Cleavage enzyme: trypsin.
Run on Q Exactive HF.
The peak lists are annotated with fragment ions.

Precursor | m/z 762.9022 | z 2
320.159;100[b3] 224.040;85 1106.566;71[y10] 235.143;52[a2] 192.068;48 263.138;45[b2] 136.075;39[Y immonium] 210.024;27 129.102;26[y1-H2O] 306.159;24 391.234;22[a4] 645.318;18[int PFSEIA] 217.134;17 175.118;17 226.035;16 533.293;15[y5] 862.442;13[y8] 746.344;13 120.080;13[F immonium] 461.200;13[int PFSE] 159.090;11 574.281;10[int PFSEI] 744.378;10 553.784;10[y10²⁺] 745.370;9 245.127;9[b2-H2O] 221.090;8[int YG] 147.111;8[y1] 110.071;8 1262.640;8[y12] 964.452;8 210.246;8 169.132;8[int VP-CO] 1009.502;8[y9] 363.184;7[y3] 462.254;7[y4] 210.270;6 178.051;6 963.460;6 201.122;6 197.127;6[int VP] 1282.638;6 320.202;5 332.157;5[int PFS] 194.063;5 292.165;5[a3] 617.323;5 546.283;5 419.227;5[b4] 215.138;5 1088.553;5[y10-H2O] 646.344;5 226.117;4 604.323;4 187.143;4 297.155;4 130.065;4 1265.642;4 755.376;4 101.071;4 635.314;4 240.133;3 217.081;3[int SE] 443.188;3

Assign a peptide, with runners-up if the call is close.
{"VYGVPFSEIAVSEK": "high, 99%"}

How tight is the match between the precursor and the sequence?
A theoretical m/z of 762.9009 puts the error at +1.8 ppm.

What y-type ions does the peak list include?
y1, y3, y4, y5, y8, y9, y10 and y12.

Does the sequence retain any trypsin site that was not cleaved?
No.

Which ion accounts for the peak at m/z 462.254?
m/z 462.254 represents y4, namely the last 4 residues (VSEK), charge 1+.